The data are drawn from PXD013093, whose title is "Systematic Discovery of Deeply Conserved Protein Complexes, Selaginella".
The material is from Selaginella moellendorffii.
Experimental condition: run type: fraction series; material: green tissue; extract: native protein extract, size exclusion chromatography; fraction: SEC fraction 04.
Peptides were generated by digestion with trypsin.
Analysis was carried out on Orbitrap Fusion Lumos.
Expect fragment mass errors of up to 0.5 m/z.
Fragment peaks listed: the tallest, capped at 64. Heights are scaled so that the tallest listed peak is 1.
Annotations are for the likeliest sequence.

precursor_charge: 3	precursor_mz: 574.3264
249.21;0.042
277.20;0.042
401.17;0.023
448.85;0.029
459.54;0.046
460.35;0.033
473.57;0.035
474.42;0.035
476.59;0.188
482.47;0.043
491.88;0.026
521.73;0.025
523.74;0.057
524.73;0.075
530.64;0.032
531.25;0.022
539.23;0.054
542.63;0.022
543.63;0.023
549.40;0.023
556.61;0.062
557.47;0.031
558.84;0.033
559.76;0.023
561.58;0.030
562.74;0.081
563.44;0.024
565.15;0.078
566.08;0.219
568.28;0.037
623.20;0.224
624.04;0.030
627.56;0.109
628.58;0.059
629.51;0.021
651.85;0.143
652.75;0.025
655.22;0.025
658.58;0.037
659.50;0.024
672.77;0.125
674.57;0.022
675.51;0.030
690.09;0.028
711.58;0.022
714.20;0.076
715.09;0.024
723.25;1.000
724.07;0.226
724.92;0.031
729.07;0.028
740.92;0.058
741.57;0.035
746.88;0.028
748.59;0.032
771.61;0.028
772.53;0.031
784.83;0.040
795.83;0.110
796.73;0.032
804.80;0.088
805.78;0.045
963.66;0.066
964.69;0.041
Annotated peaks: 530.64 y5, 627.56 y6, 672.77 y12++, 723.25 y13++, 804.80 y14++, 277.20 b2, 476.59 y13-H2O+++, 795.83 y14-H2O++, 623.20 y11++ or b11-H2O++, 628.58 y6 isotope
Potential peptides:
- IYTVFDNQLPAALKK: high, 99%
Modified residues: none
Elemental formula: C81H129N19O22
Calculated monoisotopic mass: 1719.9560 Da
Precursor error: +0.8 ppm
Cleavages seen: 5 of 14
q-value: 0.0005
Protein: Uncharacterized protein DL1A-1 (DL1A-1, D8SVZ5)
Protein positions: 362-376
Order not fixed by the main ion series: V4-L9, A11-K15